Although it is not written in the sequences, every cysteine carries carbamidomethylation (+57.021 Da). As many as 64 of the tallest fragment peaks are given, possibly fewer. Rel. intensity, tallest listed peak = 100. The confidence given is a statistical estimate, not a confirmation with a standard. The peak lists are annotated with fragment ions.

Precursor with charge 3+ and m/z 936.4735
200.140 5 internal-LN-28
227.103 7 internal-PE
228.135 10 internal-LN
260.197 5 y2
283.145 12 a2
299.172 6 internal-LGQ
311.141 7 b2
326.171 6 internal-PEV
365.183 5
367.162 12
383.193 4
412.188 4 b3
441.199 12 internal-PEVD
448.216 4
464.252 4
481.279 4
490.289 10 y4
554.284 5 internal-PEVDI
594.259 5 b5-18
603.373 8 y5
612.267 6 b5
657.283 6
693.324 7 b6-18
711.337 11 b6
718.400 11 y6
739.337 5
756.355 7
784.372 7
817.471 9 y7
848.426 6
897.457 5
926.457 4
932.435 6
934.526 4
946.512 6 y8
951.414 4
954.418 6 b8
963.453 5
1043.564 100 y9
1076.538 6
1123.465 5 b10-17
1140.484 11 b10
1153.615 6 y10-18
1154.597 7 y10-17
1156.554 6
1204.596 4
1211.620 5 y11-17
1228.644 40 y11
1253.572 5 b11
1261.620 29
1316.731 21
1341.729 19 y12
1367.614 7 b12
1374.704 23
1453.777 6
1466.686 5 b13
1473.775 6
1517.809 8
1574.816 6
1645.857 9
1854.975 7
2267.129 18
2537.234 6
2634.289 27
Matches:
1. FYTEAVNEGELNVLGQPEVDITELK (confident, 99%)
Molecular formula: C125H195N29O44
Calculated monoisotopic mass: 2806.3913 Da
Precursor mass error: +2.6 ppm
Backbone bonds with an ion: 17 of 24
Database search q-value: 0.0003
Protein's organism: Streptomyces rimosus
Neutral mass: 2806.399 Da

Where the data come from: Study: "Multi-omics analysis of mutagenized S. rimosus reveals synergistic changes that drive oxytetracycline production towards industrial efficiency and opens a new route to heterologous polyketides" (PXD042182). This sample is of Streptomyces rimosus subsp. rimosus origin. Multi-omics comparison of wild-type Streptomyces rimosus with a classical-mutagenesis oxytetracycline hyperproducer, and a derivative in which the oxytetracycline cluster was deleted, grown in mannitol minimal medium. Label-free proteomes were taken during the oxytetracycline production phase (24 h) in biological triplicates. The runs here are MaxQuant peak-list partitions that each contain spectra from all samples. Conditions of this sample: material: cells. Protease: trypsin. Acquisition instrument: Q Exactive HF. Where isotope peaks gave a fragment's charge, it was converted to its singly charged m/z.